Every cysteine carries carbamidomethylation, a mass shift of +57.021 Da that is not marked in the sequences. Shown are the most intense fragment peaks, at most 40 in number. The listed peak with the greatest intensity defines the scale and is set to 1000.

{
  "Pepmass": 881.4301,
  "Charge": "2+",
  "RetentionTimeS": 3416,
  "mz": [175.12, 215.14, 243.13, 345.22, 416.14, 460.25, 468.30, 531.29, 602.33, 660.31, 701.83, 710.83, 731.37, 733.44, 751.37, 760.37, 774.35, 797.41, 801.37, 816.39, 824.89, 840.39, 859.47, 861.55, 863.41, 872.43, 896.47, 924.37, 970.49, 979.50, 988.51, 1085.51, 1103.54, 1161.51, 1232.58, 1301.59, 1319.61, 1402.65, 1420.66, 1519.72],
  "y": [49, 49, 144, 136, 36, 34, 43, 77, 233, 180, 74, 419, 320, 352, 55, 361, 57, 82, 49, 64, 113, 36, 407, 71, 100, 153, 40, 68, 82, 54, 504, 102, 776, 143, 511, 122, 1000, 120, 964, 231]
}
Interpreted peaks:
y12: 1319.61
y13: 1420.66
y10: 1103.54
y11: 1232.58
y9: 988.51
y13(2+): 710.83
y8: 859.47
y14(2+): 760.37
y7: 731.37
y6: 602.33
y14: 1519.72
y12(2+): 660.31
parent-18(2+): 872.43
b2: 243.13
y3: 345.22
y12-18: 1301.59
y13-18: 1402.65
y15(2+): 824.89
y9-18: 970.49
y5: 531.29
y13-18(2+): 701.83
b7: 774.35
y1: 175.12
a2: 215.14
y4: 460.25
Match: LEVTSEDEKEAADAVR
Reliability: 0.99
Other candidates: n/a
Calculated mass: 1760.8428 Da | Precursor error: +1.6 ppm | Bond coverage: 14 of 15 | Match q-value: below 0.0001 | Neutral mass: 1760.846 Da

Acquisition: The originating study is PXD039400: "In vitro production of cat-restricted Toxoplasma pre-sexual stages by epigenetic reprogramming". Organisms in this study: Homo sapiens and Toxoplasma gondii RH. The sample: strain: RH AP2XII-1 mAID / AP2XI-2 mAID; material: infected human foreskin fibroblast cells; genotype: AP2XII-1 and AP2XI-2 conditional double knockdown (auxin-inducible degron); treatment: indole-3-acetic acid (AP2 depletion); time: 48 h; medium: DMEM with 10% fetal bovine serum. Cleavage enzyme: trypsin. MS/MS acquired on Q Exactive HF.